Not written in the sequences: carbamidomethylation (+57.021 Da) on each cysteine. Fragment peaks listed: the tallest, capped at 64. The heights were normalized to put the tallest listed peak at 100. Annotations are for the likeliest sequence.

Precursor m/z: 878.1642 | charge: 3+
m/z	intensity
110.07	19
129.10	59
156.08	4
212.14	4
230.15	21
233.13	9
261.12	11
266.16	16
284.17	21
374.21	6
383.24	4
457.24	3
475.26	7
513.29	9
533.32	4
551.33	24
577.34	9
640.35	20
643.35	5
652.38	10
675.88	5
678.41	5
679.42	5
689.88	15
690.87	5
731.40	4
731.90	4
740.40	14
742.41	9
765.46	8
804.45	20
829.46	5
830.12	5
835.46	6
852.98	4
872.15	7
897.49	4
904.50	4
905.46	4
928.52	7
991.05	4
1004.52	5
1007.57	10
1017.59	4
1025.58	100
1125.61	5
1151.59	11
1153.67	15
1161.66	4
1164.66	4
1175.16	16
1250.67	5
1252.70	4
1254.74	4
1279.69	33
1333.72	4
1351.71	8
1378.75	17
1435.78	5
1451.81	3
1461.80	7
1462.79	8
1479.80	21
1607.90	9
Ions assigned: y2 = 284.17, y3 = 383.24, y5 = 551.33, y6 = 652.38, y7 = 765.46, y8 = 928.52, y9 = 1025.58, y9 2+ = 513.29, y10 = 1153.67, y10 2+ = 577.34, y11 = 1254.74, y21 2+ = 1252.70, y21 3+ = 835.46, b5 = 678.41, b7 = 904.50, b8 = 1017.59, b9 = 1164.66, b10 = 1279.69, b10 2+ = 640.35, b11 = 1378.75, b11 2+ = 689.88, b12 = 1479.80, b12 2+ = 740.40, b13 = 1607.90, b13 2+ = 804.45, b14 2+ = 852.98, b16 2+ = 991.05, b19 2+ = 1125.61, b20 2+ = 1175.16, y1-H2O = 129.10, y2-H2O = 266.16, y9-H2O = 1007.57, b12-H2O = 1461.80, b12-H2O 2+ = 731.40, a12 = 1451.81, p-H2O 3+ = 872.15, int. TK-H2O = 212.14, int. TK = 230.15, int. PY-CO = 233.13, int. PY = 261.12, int. PYI = 374.21, int. LFDV = 475.26, immonium H = 110.07, b12-H2O 2+ M+1 = 731.90, b12-H2O M+1 = 1462.79
Proposed peptide: KFVFRPELFDVTKPYITPAVHK (very strong)
Modifications: none; Calculated monoisotopic mass: 2631.4577 Da; Error: +5.0 ppm; Matched intensity: 86%; Bonds covered: 15 of 21; Source protein: N(6)-adenine-specific methyltransferase METTL4 (METTL4, Q8N3J2); Species: Homo sapiens

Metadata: The sample was sourced from Homo sapiens. The peptides come from proteins digested with trypsin. Spectra were acquired by HCD fragmentation.